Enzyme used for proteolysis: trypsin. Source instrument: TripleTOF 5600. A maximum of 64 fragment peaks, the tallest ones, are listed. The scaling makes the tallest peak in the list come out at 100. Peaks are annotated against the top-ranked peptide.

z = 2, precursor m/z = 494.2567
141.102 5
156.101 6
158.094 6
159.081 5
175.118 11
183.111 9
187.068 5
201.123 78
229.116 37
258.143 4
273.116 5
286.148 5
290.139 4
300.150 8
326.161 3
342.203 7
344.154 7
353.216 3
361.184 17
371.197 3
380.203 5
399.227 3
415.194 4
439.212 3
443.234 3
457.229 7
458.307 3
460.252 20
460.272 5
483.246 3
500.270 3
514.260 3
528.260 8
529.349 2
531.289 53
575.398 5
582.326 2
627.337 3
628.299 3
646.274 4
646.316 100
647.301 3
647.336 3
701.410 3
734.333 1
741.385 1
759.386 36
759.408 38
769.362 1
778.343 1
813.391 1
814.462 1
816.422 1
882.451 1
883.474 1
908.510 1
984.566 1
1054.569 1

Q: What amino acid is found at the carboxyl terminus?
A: The residue is arginine (R).

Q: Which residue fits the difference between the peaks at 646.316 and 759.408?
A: For a gap of 113.092, the match is leucine or isoleucine (L/I), with residue mass 113.084.

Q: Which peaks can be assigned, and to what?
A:
  175.118 y1
  290.139 y2
  361.184 y3
  460.252 y4
  531.289 y5
  646.316 y6
  759.408 y7
  380.203 y7(2+)
  229.116 b2
  342.203 b3
  457.229 b4
  528.260 b5
  627.337 b6
  813.391 b8
  158.094 y1-17
  273.116 y2-17
  344.154 y3-17
  443.234 y4-17
  514.260 y5-17
  628.299 y6-18
  741.385 y7-18
  371.197 y7-18(2+)
  439.212 b4-18
  201.123 a2
  500.270 a5
  187.068 int(DA)
  399.227 int(LDAV)

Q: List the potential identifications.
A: DLLDAVADR (confidence 99%)

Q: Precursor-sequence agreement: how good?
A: The calculated m/z is 494.2589, so the error is -4.5 ppm.

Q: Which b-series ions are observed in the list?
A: b2, b3, b4, b5, b6 and b8.

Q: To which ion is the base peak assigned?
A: The identity of the m/z 646.316 peak is y6: the last 6 residues (DAVADR), charge 1+.

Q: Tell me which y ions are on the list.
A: y1, y2, y3, y4, y5, y6 and y7.